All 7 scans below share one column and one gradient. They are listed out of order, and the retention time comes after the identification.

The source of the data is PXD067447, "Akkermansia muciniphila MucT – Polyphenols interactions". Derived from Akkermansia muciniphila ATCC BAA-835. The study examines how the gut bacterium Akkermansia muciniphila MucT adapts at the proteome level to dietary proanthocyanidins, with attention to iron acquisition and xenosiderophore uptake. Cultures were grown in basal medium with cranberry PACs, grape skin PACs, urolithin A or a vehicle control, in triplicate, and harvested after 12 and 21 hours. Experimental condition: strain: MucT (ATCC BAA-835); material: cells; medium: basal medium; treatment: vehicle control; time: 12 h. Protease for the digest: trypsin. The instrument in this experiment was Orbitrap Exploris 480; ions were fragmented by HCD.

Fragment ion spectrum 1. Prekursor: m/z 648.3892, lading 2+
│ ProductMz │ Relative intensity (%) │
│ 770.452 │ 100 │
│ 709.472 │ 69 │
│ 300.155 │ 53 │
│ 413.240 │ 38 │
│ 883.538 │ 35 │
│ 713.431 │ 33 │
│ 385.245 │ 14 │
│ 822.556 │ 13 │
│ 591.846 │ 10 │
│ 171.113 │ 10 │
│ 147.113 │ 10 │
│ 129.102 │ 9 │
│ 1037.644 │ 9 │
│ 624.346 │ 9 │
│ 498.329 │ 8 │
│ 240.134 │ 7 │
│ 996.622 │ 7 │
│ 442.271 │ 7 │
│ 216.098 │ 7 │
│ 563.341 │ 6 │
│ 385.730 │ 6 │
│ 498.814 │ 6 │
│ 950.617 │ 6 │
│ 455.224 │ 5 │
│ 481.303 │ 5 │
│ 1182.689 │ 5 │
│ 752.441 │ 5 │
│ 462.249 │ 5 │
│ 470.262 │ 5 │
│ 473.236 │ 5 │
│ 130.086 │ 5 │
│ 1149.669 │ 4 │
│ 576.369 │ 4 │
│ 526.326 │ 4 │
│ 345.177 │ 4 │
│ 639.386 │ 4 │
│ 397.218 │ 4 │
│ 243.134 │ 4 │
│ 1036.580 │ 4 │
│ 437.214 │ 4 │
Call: IGELIGPGGKNIK (firm)
Assignments: 770.452 y8 | 300.155 b3 | 413.240 b4 | 883.538 y9 | 713.431 y7 | 385.245 a4 | 591.846 y12^2 | 171.113 b2 | 147.113 y1 | 129.102 y1-H2O | 498.329 a5 | 996.622 y10 | 442.271 y9^2 | 563.341 y11^2 | 385.730 y8^2 | 498.814 y10^2 | 1182.689 y12 | 130.086 y1-NH3 | 1149.669 b12 | 526.326 b5 | 639.386 precursor-H2O^2 | 243.134 internal-EL | 1036.580 b11
tR = 18.6 min

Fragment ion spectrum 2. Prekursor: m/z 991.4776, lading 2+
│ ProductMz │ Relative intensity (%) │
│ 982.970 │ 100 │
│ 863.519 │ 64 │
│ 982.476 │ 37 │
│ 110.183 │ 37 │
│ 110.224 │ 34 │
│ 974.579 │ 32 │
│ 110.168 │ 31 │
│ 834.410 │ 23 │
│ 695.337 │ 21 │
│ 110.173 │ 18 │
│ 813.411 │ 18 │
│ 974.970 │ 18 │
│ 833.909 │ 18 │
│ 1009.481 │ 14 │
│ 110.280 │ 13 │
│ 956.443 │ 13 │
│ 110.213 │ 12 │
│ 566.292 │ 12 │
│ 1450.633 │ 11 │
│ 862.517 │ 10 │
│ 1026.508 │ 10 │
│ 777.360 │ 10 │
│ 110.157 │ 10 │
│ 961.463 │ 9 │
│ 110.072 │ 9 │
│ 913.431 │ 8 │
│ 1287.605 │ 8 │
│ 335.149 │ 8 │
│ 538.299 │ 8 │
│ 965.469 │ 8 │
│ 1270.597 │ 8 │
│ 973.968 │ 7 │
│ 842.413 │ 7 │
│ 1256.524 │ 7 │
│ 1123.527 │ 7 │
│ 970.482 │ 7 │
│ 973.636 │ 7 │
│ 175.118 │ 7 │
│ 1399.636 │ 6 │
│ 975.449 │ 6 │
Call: VSELHEFNPMLGHRGCR (firm)
Assignments: 982.970 precursor-NH3^2 | 982.476 precursor-H2O^2 | 834.410 y14^2 isotope | 695.337 b6 | 833.909 y14^2 | 1009.481 y9-NH3 | 956.443 b8 | 566.292 b5 | 1026.508 y9 | 777.360 y13^2 | 110.072 H immonium | 1287.605 y11 | 335.149 y3 | 538.299 a5 | 1270.597 y11-NH3 | 842.413 b7 | 1123.527 y10-NH3 | 175.118 y1 | 1399.636 y12-NH3
tR = 20.7 min

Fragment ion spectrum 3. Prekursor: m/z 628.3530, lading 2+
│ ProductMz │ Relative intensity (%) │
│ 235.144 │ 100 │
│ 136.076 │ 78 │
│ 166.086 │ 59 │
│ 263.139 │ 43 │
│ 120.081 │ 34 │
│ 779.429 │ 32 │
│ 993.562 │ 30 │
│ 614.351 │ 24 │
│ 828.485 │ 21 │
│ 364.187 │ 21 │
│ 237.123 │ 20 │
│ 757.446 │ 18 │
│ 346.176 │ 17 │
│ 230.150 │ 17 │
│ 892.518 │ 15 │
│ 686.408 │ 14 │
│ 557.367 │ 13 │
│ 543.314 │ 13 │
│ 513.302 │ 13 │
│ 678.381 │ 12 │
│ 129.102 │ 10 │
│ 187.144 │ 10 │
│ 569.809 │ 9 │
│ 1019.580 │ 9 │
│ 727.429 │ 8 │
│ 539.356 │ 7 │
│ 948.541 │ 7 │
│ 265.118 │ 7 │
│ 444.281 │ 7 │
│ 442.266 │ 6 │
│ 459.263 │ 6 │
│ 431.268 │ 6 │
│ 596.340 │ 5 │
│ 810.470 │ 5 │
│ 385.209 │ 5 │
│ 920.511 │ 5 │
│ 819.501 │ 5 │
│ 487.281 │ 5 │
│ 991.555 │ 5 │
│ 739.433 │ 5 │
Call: VYTITKIEAAF (firm)
Assignments: 235.144 a2 | 136.076 Y immonium | 166.086 y1 | 263.139 b2 | 120.081 F immonium | 779.429 y7 | 993.562 y9 | 364.187 b3 | 237.123 y2 | 346.176 b3-H2O | 230.150 internal-TK | 892.518 y8 | 678.381 y6 | 569.809 y10-H2O^2 | 1019.580 b9 | 948.541 b8 | 265.118 internal-YT | 444.281 internal-TITK | 442.266 internal-KIEA | 459.263 b4-H2O | 385.209 internal-IEAA | 819.501 b7
tR = 36.7 min

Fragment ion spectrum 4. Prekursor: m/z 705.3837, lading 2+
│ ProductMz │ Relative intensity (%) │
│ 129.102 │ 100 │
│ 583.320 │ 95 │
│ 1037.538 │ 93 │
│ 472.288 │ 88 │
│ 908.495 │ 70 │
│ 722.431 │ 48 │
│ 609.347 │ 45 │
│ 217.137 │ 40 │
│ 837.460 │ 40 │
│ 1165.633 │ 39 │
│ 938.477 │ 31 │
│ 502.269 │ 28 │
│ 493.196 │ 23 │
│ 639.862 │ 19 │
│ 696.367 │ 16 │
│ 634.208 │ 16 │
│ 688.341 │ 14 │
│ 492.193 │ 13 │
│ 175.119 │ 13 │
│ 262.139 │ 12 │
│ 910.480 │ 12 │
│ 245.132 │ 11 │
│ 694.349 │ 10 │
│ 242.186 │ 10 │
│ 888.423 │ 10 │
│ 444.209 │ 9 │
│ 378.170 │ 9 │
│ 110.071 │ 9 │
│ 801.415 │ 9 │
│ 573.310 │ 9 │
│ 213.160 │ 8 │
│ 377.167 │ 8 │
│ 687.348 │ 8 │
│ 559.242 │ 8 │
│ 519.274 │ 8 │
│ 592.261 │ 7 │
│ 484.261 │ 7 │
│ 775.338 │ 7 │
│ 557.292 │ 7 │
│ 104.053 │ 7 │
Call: MLKEADLHPSLR (firm)
Assignments: 583.320 y10^2 | 1037.538 y9 | 472.288 y4 | 908.495 y8 | 722.431 y6 | 609.347 y5 | 217.137 a2 | 837.460 y7 | 1165.633 y10 | 938.477 b8 | 502.269 b4 | 639.862 y11^2 | 175.119 y1 | 910.480 a8 | 245.132 b2 | 242.186 internal-LK | 444.209 internal-KEAD | 110.071 H immonium | 801.415 b7 | 573.310 b5 | 519.274 y9^2 | 484.261 b4-H2O | 104.053 M immonium
tR = 18.3 min

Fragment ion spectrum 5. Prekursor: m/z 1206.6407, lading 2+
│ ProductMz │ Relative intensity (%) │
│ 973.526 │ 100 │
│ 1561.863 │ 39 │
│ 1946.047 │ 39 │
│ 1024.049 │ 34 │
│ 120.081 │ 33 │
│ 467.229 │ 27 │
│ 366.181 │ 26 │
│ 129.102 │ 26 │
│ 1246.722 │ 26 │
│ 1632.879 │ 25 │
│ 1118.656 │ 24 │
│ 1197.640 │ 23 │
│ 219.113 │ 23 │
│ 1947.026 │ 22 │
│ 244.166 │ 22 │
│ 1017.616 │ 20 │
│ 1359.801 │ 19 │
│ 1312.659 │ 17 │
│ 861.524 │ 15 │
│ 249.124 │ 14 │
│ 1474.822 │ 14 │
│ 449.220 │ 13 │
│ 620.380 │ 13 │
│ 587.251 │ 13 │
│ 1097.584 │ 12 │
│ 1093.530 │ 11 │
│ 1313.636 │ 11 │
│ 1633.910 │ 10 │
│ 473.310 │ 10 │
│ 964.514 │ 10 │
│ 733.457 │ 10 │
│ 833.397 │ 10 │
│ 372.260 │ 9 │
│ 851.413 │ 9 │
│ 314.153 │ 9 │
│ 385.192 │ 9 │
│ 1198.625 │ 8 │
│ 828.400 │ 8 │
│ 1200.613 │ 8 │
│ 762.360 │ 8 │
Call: FAFTPCLASDIQTGVQLFTKPK (firm)
Assignments: 973.526 y18^2 | 1561.863 y14 | 1946.047 y18 | 1024.049 y19^2 | 120.081 F immonium | 467.229 b4 | 366.181 b3 | 129.102 y1-H2O | 1246.722 y11 | 1632.879 y15 | 1118.656 y10 | 1197.640 precursor-H2O^2 | 219.113 b2 | 244.166 y2 | 1017.616 y9 | 1359.801 y12 | 861.524 y7 | 249.124 internal-FT | 1474.822 y13 | 449.220 b4-H2O | 620.380 y5 | 587.251 internal-PCLASD | 1097.584 y20^2 | 473.310 y4 | 964.514 y18-H2O^2 | 733.457 y6 | 833.397 b8-H2O | 372.260 y3 | 851.413 b8 | 314.153 internal-PCL | 385.192 internal-PCLA | 762.360 b7-H2O
tR = 50.8 min

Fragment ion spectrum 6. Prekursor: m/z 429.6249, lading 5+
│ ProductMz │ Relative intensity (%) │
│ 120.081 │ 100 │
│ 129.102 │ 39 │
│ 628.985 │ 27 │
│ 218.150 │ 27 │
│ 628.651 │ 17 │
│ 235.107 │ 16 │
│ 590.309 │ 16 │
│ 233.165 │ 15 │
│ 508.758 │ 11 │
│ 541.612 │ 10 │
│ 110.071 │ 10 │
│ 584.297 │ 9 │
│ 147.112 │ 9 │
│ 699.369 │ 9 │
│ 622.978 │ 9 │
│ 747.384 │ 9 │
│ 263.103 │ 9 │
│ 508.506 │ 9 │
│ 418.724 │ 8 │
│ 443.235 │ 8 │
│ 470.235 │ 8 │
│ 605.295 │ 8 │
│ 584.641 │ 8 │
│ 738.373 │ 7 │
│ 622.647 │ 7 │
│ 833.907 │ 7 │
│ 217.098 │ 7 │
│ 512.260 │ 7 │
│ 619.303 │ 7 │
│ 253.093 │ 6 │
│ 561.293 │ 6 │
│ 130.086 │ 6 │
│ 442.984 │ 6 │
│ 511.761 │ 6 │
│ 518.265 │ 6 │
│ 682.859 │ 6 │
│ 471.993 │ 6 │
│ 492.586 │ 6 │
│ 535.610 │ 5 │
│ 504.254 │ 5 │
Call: LFDFKEKDVWHTKHDAK (firm)
Assignments: 120.081 F immonium | 129.102 y1-H2O | 628.985 y15^3 isotope | 218.150 y2 | 628.651 y15^3 | 235.107 internal-FD-CO | 590.309 y14^3 | 233.165 a2 | 110.071 H immonium | 147.112 y1 | 747.384 y12^2 | 263.103 internal-FD | 418.724 y7^2 | 470.235 y4 | 738.373 y12-H2O^2 | 512.260 b8^2 | 253.093 internal-HD | 561.293 y9^2 | 130.086 y1-NH3 | 511.761 y8^2 | 682.859 y11^2
tR = 20.7 min

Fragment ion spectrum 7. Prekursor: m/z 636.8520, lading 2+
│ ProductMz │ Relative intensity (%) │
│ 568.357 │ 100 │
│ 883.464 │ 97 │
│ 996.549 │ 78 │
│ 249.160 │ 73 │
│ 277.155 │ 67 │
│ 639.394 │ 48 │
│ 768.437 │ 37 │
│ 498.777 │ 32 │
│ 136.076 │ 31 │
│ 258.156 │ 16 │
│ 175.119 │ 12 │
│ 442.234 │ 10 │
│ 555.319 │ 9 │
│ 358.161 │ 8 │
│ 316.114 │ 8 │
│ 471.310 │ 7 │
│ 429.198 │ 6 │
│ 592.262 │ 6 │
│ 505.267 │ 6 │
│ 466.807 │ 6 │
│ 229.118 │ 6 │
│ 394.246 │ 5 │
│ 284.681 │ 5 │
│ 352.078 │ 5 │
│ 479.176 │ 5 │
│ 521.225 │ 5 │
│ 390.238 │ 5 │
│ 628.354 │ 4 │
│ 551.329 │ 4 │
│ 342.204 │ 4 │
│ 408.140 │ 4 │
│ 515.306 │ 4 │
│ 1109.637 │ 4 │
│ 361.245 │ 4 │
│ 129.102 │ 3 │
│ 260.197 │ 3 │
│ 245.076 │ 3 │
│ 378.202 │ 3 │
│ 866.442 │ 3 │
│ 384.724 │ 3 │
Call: YLIDEAPPAKR (firm)
Assignments: 568.357 y5 | 883.464 y8 | 996.549 y9 | 249.160 a2 | 277.155 b2 | 639.394 y6 | 768.437 y7 | 498.777 y9^2 | 136.076 Y immonium | 175.119 y1 | 442.234 y8^2 | 555.319 y10^2 | 358.161 internal-IDE | 316.114 internal-DEA | 429.198 internal-IDEA | 505.267 b4 | 229.118 internal-ID | 394.246 internal-PPAK | 284.681 y5^2 | 390.238 b3 | 551.329 y5-NH3 | 342.204 internal-LID | 1109.637 y10 | 245.076 internal-DE | 866.442 y8-NH3 | 384.724 y7^2
tR = 17.9 min